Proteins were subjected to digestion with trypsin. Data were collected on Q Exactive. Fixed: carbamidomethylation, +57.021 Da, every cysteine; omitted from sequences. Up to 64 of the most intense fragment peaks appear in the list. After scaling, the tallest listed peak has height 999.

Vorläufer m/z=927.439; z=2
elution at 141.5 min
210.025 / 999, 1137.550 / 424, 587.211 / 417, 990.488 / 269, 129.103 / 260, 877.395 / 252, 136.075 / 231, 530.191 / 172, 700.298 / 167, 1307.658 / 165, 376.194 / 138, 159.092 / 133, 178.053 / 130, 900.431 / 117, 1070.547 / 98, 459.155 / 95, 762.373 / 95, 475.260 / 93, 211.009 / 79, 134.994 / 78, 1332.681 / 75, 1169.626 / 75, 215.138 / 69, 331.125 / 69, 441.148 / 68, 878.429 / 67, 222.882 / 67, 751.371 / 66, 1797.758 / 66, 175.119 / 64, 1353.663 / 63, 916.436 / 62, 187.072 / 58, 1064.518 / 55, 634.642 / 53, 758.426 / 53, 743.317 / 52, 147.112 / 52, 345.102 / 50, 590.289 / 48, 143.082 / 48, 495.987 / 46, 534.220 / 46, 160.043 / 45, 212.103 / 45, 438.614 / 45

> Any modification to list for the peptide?
Modifications to report: none.

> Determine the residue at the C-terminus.
That is arginine (R).

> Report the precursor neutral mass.
(m/z − 1.00728) × 2 = 1852.863 Da.

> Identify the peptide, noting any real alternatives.
CLSDAGLFLDTADVSGGR 0.99

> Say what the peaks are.
y1: 175.119
internal SDAG: 331.125
y4: 376.194
y5: 475.260
y6: 590.289
y8: 762.373
y9: 877.395
y10: 990.488
y11: 1137.550
y13: 1307.658

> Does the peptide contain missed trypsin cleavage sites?
Missed sites: 0.

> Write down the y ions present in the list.
y1, y4, y5, y6, y8, y9, y10, y11 and y13.

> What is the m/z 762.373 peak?
The ion at m/z 762.373 is y8, corresponding to the last 8 residues (TADVSGGR), charge 1+.